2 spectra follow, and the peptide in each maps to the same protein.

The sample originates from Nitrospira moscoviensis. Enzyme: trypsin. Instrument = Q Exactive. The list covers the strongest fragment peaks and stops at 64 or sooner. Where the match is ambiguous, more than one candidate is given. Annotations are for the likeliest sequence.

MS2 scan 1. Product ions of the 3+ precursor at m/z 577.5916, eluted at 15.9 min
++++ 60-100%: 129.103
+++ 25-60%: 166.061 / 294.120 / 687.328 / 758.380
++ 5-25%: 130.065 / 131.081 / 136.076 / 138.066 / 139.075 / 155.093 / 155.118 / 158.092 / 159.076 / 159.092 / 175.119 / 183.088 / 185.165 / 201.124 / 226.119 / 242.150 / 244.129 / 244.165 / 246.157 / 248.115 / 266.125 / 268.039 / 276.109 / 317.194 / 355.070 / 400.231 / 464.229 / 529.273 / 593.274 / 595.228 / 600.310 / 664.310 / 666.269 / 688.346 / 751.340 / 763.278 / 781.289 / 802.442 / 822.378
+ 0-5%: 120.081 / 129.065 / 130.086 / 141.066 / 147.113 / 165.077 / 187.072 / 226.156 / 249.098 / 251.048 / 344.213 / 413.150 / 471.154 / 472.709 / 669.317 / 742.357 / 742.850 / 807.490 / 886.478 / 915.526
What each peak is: a(1) = 138.066, y(1)-NH3 = 158.092, Imm-W = 159.092, b(1) = 166.061, y(1) = 175.119, y(2) = 246.157, a(2) = 266.125, b(2)-H2O = 276.109, b(2) = 294.120, y(3) = 317.194, y(4)-CH4SO = 400.231, y(4) = 464.229, y(5)-CH4SO = 529.273, y(5) = 593.274, b(4) = 595.228, y(6)-CH4SO = 600.310, y(6) = 664.310, b(5) = 666.269, y(7) = 751.340, y(8)-CH4SO = 758.380, b(6)-H2O = 763.278, b(6) = 781.289, y(8) = 822.378, y(9)-CH4SO = 886.478
Best candidate: [+27.9949]-HQWDADKASAEM[+15.9949]AAR - fairly high, 85%; other - very low, 15%

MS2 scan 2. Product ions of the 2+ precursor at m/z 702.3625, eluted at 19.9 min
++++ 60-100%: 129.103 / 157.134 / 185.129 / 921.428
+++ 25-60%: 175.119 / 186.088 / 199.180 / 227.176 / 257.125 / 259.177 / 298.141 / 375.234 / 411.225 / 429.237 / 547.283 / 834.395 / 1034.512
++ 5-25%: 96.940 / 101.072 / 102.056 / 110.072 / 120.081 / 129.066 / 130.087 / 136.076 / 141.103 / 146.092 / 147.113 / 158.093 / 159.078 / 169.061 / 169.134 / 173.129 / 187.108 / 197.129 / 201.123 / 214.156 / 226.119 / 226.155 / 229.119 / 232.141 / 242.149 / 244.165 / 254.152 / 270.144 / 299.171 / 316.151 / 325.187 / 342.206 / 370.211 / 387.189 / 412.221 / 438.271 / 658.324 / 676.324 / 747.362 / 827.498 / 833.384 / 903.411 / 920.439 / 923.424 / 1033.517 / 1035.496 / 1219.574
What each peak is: Imm-Q = 101.072, a(2) = 157.134, y(1)-NH3 = 158.093, y(1) = 175.119, b(2) = 185.129, a(3) = 214.156, b(3) = 242.149, internal AGQ = 257.125, internal DLS-H2O = 298.141, internal GQL = 299.171, internal DLS = 316.151, b(4) = 370.211, y(3) = 375.234, y(5) = 547.283, y(6) = 676.324, y(7) = 747.362, y(8) = 834.395, y(9)-H2O = 903.411, y(9) = 921.428, y(10) = 1034.512
Best candidate: LAGQLSSAQ[+0.9840]GDLSR - high, 99%

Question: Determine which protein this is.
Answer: Putative Outer membrane protein, OmpA/MotB family (NITMOv2_0198, A0A0K2G6R5).

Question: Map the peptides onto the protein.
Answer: HQWDADKASAEMAAR (39-53), LAGQLSSAQGDLSR (109-122).

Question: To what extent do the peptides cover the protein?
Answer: 29 of 415 residues; coverage 7%.